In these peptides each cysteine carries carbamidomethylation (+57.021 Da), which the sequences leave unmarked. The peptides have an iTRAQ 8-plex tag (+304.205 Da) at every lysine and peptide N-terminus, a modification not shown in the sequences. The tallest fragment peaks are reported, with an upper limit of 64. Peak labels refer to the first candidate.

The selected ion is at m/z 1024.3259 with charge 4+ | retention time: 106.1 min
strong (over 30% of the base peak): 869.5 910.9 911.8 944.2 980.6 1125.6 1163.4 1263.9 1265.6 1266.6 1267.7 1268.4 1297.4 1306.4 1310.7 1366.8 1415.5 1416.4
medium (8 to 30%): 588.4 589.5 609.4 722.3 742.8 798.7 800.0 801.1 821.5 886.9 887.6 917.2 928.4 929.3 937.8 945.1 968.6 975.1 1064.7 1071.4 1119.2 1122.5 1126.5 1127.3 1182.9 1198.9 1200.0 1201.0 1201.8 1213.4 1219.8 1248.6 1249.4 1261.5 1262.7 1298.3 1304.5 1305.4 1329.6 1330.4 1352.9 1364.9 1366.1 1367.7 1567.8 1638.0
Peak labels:
m/z 609.4: y5
m/z 722.3: y6
m/z 821.5: y7
m/z 968.6: y8
m/z 1265.6: y11
m/z 1366.8: y12
m/z 1198.9: y19²⁺
m/z 1249.4: y20²⁺
m/z 588.4: b3
m/z 798.7: b5
m/z 911.8: b6
m/z 1201.0: b17²⁺
m/z 1329.6: b19²⁺
m/z 1364.9: b20²⁺
m/z 1415.5: b21²⁺
m/z 1266.6: y11 iso1
m/z 1367.7: y12 iso1
Matches:
  LGLPLLSPEFLLTGVLKQEATPEAFVLSNLEM[Oxidation] [90%]
Calculated mass: 4093.2886 Da; Mass error: -3.4 ppm; Intensity explained: 33%; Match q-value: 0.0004; Observed mass: 4093.274 Da; Stretches of unproven order: L1-L3, P4-L5, S7-L12, G14-K17, Q18-E19, P22-A24, S28-M32

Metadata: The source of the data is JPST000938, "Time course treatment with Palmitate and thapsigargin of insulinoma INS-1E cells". Sampled organism(s): Rattus rattus. The proteins had been digested by trypsin. The instrument was LTQ Orbitrap Velos, and the fragmentation method was CID. Fragments were measured at unit resolution, so match them within 0.5 m/z.